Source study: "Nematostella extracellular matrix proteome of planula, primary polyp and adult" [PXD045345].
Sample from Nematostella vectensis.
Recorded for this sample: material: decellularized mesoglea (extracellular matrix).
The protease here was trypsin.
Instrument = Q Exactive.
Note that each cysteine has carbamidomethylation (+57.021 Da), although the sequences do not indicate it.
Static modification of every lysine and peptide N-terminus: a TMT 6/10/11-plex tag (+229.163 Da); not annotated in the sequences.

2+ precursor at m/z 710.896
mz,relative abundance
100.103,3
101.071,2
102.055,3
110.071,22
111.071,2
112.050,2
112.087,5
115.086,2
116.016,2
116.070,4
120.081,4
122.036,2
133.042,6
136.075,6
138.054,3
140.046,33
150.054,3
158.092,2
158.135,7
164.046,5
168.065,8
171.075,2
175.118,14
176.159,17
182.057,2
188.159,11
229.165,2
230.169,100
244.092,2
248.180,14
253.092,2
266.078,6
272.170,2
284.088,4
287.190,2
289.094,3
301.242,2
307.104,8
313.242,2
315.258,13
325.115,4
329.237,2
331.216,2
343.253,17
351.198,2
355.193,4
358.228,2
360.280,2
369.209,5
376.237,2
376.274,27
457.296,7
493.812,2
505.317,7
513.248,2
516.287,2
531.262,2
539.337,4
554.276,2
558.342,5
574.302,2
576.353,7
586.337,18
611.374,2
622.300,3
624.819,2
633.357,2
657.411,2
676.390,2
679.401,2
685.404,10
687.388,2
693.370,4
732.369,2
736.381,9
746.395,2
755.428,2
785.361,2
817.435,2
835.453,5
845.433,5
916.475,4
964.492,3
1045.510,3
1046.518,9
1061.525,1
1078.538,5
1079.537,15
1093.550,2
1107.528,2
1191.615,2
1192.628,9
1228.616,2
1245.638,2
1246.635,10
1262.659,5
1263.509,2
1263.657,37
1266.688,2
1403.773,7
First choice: LNEVCAEK
Reliability: 99%
Modified residues: only the fixed ones | Formula: C55[13C]8H107N13[15N]2O19S | Calculated monoisotopic mass: 1419.7797 Da | Bonds covered: 7 of 7 | Source protein: Tudor domain-containing protein (NEMVEDRAFT_v1g245679, A7SJJ0) | Taxon: Nematostella vectensis | Order not fixed by the main ion series: none
Assigned peaks: 230.169 -> intact tag; 376.274 -> y1; 586.337 -> b3; 343.253 -> b1; 315.258 -> a1; 685.404 -> b4; 736.381 -> y4; 505.317 -> y2; 457.296 -> b2; 576.353 -> y3; 133.042 -> C(cam) immonium; 845.433 -> b5; 558.342 -> a3; 835.453 -> y5; 1078.538 -> y7; 916.475 -> b6; 1045.510 -> b7; 102.055 -> E immonium; 964.492 -> y6; 817.435 -> y5-H2O; 657.411 -> a4; 531.262 -> y7-NH3(2+)